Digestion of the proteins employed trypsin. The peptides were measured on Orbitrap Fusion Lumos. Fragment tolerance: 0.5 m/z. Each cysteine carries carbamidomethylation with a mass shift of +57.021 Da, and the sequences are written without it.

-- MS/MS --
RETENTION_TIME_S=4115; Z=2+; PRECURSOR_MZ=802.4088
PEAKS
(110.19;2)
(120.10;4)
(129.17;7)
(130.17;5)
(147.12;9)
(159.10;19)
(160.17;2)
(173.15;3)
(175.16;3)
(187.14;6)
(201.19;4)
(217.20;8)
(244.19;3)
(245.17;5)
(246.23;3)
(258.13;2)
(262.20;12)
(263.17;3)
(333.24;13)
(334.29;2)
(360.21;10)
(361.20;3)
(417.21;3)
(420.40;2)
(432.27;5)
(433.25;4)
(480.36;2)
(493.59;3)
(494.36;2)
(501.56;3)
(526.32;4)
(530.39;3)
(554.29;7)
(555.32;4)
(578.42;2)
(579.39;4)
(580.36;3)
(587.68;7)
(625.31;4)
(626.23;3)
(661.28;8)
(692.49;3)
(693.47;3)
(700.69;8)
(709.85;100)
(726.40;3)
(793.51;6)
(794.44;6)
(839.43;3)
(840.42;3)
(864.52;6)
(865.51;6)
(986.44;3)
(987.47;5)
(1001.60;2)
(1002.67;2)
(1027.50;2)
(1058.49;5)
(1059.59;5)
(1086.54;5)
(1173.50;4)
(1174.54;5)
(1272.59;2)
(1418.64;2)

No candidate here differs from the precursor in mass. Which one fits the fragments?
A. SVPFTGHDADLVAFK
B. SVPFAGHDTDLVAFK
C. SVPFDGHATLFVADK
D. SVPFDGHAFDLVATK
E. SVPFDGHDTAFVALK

Answer: C
b and y ion matches: 9 for A, 9 for B, 16 for C, 12 for D and 13 for E.

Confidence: 0.99
Peaks accounted for: y1 (147.12); y2 (262.20); y3 (333.24); y4 (432.27); y5 (579.39); y6 (692.49); y8 (864.52); y9 (1001.60); y12++ (661.28); y13++ (709.85); b2 (187.14); y1-H2O (129.17); y2-H2O (244.19); y2-NH3 (245.17); y13-H2O++ (700.69); a2 (159.10); imm. H (110.19); imm. F (120.10)